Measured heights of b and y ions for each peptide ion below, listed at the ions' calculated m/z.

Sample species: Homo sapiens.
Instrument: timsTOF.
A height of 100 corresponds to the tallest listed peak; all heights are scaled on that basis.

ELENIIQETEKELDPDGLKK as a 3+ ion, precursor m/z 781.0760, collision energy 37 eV
372.177 26 b3; 486.219 26 b4
599.304 25 b5; 657.393 100 y6
664.341 29 b11^2; 728.862 26 b12^2
751.391 16 y13^2; 815.420 11 y14^2
871.962 33 y15^2; 928.504 32 y16^2
985.526 22 y17^2

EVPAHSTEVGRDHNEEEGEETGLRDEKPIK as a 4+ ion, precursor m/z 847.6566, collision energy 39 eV
357.250 15 y3; 475.733 100 b9^2
578.838 87 y10^2; 614.387 25 y5
643.359 44 y11^2; 736.391 41 y13^2
950.458 7 b9; 1055.506 53 y18^2
1415.666 47 b13

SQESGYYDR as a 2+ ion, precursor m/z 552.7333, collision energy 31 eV
175.119 5 y1; 216.098 2 b2
290.146 9 y2; 345.140 5 b3
432.173 2 b4; 453.209 24 y3
616.273 19 y4; 652.257 2 b6
673.294 37 y5; 760.326 94 y6
889.369 100 y7; 1017.427 2 y8

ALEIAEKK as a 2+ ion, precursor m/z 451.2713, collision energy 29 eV
185.128 21 b2; 314.171 17 b3
427.255 29 b4; 475.287 100 y4
588.372 55 y5; 717.414 41 y6
830.498 10 y7

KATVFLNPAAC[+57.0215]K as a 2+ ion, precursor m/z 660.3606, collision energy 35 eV
301.187 4 b3; 307.143 38 y2
378.181 23 y3; 400.255 22 b4
449.218 27 y4; 546.270 15 y5
547.324 4 b5; 660.313 100 y6
660.408 26 b6; 773.397 49 y7
774.451 12 b7; 920.466 15 y8
942.541 27 b9; 1013.578 32 b10
1019.534 8 y9; 1120.582 23 y10
1191.619 10 y11